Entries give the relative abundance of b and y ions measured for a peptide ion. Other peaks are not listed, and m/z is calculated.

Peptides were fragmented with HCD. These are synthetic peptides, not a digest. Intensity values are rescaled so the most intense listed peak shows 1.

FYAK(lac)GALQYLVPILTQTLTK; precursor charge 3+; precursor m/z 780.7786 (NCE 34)
147.113 | 0.05 y1
248.160 | 0.08 y2
311.139 | 0.07 b2
346.203 | 0.01 y6++
355.679 | 0.02 b6++
361.245 | 0.05 y3
382.176 | 0.04 b3
412.221 | 0.08 b7++
459.287 | 0.01 y8++
462.292 | 0.13 y4
476.250 | 0.07 b8++
507.813 | 0.15 y9++
557.782 | 0.03 b9++
582.292 | 0.08 b4
590.351 | 0.08 y5
639.314 | 0.04 b5
691.398 | 0.25 y6
710.351 | 0.29 b6
804.483 | 0.38 y7
823.435 | 0.18 b7
851.511 | 0.02 y15++
917.567 | 0.11 y8
951.493 | 0.41 b8
1014.619 | 1.00 y9
1113.688 | 0.09 y10
1114.557 | 0.21 b9
1226.772 | 0.02 y11
1227.641 | 0.03 b10
1389.835 | 0.01 y12

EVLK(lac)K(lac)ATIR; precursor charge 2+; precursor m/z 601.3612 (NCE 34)
175.119 | 0.39 y1
229.118 | 0.28 b2
288.203 | 0.09 y2
342.202 | 0.06 b3
389.251 | 0.17 y3
430.764 | 0.16 y6++
460.288 | 0.44 y4
487.306 | 0.17 y7++
542.318 | 0.03 b4
660.404 | 1.00 y5
860.520 | 0.69 y6
973.604 | 0.66 y7
1072.672 | 0.03 y8

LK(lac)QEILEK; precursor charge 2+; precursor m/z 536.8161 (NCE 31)
147.113 | 0.53 y1
276.155 | 0.27 y2
314.207 | 0.61 b2
342.700 | 0.01 b5++
389.239 | 0.35 y3
442.266 | 0.07 b3
480.274 | 0.24 y7++
502.324 | 0.20 y4
571.309 | 0.15 b4
631.366 | 0.27 y5
684.393 | 0.11 b5
759.425 | 1.00 y6
797.477 | 0.02 b6
926.519 | 0.02 b7
959.541 | 0.51 y7

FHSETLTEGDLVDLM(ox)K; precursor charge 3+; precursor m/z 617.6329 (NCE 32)
143.071 | 0.03 b2++
147.113 | 0.81 y1
285.135 | 0.68 b2
294.148 | 0.56 y2
301.632 | 0.05 b5++
311.167 | 0.03 y5++
358.174 | 0.08 b6++
367.709 | 0.03 y6++
407.232 | 0.48 y3
408.698 | 0.03 b7++
473.219 | 0.06 b8++
501.209 | 0.30 b4
501.730 | 0.03 b9++
518.255 | 0.05 y9++
522.259 | 0.88 y4
602.257 | 0.59 b5
621.328 | 1.00 y5
715.341 | 0.72 b6
734.412 | 0.42 y6
783.882 | 0.02 y14++
816.389 | 0.22 b7
849.439 | 0.16 y7
852.411 | 0.11 y15++
852.893 | 0.03 b15++
906.460 | 0.72 y8
945.431 | 0.17 b8
1035.503 | 0.13 y9
1117.480 | 0.78 b10
1136.550 | 0.10 y10
1230.564 | 0.02 b11
1350.682 | 0.02 y12